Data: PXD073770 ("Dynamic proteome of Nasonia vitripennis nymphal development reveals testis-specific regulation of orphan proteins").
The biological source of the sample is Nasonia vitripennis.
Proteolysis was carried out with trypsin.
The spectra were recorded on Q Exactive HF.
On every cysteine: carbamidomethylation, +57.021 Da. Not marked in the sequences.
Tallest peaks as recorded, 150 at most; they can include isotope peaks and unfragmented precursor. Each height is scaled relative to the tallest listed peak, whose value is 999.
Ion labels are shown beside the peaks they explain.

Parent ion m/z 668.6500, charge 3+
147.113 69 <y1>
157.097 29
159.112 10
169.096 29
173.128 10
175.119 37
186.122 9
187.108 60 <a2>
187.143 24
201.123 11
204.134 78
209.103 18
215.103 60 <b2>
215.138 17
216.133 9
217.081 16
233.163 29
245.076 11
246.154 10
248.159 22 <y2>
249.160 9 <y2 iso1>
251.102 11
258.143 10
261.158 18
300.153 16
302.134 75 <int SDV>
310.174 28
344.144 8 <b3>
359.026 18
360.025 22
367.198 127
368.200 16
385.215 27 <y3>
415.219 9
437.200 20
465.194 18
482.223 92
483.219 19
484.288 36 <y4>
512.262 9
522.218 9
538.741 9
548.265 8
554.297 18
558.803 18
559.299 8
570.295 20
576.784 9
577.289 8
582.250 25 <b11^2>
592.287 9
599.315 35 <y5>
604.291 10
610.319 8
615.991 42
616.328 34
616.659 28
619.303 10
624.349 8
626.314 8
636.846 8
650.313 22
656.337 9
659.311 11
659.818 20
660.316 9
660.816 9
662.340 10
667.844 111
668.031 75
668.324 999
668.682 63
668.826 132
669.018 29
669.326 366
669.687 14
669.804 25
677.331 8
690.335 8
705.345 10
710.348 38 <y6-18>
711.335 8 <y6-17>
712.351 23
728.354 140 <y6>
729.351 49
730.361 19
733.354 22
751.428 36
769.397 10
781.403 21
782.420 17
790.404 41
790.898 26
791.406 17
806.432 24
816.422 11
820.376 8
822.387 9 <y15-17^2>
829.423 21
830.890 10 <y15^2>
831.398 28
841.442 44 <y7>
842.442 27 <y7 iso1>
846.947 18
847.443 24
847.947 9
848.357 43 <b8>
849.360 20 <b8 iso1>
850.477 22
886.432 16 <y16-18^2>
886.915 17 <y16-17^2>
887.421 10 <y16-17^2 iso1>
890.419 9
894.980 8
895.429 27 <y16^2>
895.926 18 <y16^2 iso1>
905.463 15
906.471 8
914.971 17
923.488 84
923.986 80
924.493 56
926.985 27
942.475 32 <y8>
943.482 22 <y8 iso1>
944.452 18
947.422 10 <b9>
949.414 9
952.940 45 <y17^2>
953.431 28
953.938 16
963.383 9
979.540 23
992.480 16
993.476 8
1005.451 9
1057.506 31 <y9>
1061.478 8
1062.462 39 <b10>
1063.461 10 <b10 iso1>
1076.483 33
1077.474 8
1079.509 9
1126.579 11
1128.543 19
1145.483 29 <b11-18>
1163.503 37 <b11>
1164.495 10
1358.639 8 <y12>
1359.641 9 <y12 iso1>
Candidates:
1) VDESSKSDVDTIEDVHTK (99%)
Modified residues: none; Chemical formula: C82H134N22O36; Bond coverage: 14 of 17; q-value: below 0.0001; Neutral mass: 2002.928 Da